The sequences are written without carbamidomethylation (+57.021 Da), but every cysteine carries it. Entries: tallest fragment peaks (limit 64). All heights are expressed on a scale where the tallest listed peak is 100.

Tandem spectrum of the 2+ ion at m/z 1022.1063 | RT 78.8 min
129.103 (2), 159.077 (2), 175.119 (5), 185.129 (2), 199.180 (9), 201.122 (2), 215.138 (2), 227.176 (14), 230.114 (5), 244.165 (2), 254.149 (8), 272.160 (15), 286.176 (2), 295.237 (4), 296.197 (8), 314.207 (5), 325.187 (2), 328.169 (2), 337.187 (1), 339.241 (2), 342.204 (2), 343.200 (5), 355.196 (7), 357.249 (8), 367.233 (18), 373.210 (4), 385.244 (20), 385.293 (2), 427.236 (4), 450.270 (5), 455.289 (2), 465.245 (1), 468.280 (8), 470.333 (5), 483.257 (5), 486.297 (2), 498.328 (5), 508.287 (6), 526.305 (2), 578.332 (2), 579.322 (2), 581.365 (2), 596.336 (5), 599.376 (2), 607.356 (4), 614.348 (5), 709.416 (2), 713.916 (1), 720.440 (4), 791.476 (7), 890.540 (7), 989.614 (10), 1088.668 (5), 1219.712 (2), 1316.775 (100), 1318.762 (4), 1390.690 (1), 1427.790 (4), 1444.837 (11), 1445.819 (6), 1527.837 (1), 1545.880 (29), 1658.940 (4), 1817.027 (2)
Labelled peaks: 1316.78 [y12], 1545.88 [y14], 385.24 [b4], 367.23 [b4-H2O], 272.16 [int LSA], 227.18 [b2], 1444.84 [y13], 989.61 [y9], 199.18 [a2], 296.20 [b3-H2O], 357.25 [a4], 254.15 [int LSA-H2O], 890.54 [y8], 791.48 [y7], 508.29 [y4], 175.12 [y1], 314.21 [b3], 498.33 [b5], 230.11 [int TQ], 470.33 [a5], 343.20 [int ITQ], 373.21 [int SAIT], 427.24 [int PMVV], 720.44 [y6], 607.36 [y5], 581.37 [b6-H2O], 325.19 [int ITQ-H2O], 286.18 [int AIT], 328.17 [int PMV], 1219.71 [y11], 201.12 [int LS], 599.38 [b6], 1817.03 [y17], 215.14 [int IT], 159.08 [int SA], 526.31 [int PMVVV], 185.13 [int AI]
Likeliest peptide: ILSAITQPMVVVAIVGLYR
Confidence: 99%
Mods: none; Chemical formula: C95H163N23O24S; Monoisotopic mass: 2042.1962 Da; Precursor error: +0.9 ppm; Bond coverage: 14 of 18; Organism: Homo sapiens; Measured neutral mass: 2042.198 Da

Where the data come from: The sample derives from Homo sapiens. Experimental condition: run type: fraction series; material: kidney cortex biopsy, pooled; fraction: gel slice 11. Proteins were digested with trypsin. Instrument for these spectra: Q Exactive HF.